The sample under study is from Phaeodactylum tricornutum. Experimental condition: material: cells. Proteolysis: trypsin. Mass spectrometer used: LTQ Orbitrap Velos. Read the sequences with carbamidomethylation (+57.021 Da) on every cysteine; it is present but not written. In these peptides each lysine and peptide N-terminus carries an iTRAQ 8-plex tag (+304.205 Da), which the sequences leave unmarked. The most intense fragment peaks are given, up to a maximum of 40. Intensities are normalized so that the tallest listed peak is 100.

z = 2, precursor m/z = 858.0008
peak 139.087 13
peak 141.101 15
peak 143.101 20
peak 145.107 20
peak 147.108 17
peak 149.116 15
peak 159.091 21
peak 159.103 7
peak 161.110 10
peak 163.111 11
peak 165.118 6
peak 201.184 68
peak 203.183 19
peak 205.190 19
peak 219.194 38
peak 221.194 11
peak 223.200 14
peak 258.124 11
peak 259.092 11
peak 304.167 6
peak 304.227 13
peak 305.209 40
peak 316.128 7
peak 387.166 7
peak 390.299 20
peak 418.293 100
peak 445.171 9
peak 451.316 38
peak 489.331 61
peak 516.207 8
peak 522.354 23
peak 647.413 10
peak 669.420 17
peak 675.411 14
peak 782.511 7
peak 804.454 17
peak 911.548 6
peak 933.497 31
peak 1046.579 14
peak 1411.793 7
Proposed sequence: IAWEELFAK (firm, 99%)
Formula: C68[13C]14H127N17[15N]2O20 | Theoretical neutral mass: 1713.9915 Da | Matched intensity: 59% | Bond coverage: 8 of 8 | From protein: transketolase (PHATRDRAFT_29260, B7G5R3) | Protein positions: 309-317 | Organism: Phaeodactylum tricornutum | Neutral mass: 1713.987 Da | Residues the ladder does not order: none
Peak labels:
| m/z | ion |
|---|---|
| 451.316 | y1 +K |
| 522.354 | y2 +A |
| 669.420 | y3 +F |
| 782.511 | y4 +L |
| 911.548 | y5 +E |
| 418.293 | b1 +I |
| 489.331 | b2 +A |
| 675.411 | b3 +W |
| 804.454 | b4 +E |
| 933.497 | b5 +E |
| 1046.579 | b6 +L |
| 390.299 | a1 |
| 647.413 | a3 |
| 258.124 | int. AW |
| 259.092 | int. EE |
| 316.128 | int. WE |
| 387.166 | int. AWE |
| 445.171 | int. WEE |
| 516.207 | int. AWEE |
| 159.091 | imm. W |
| 305.209 | tag ion |